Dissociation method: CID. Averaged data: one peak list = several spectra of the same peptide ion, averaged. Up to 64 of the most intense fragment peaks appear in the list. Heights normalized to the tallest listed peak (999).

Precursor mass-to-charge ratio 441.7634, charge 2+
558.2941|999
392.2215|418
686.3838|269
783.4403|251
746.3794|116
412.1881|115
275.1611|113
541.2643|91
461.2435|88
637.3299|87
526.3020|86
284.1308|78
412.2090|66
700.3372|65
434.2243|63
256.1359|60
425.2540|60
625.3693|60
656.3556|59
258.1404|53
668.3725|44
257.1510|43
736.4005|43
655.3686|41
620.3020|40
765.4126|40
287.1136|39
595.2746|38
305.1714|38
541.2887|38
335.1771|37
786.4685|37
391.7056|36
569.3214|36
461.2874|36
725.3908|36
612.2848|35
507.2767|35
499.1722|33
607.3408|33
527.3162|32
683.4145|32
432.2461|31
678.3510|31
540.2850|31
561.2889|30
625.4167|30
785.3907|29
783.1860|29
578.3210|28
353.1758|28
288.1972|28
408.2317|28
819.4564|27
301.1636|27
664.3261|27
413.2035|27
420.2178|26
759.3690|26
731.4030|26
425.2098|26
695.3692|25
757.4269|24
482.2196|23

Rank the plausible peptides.
VPKPWQK
Conf.: 99%
Could also be: none close

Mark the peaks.
int PW-CO (256.1359), y2-H2O (257.1510), y2-NH3 (258.1404), y2 (275.1611), int PW (284.1308), y5-NH3++ (335.1771), y6++ (392.2215), int PWQ (412.1881), y3 (461.2435), y4-H2O (540.2850), y4-NH3 (541.2643), y4 (558.2941), int PKPWQ (637.3299), y5 (686.3838), b6 (736.4005), y6 (783.4403)

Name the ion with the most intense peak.
mz=558.2941; ion=y4; description=the last 4 residues (PWQK), charge 1+

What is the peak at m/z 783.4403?
m/z 783.4403 is labelled y6, which refers to the last 6 residues (PKPWQK), charge 1+.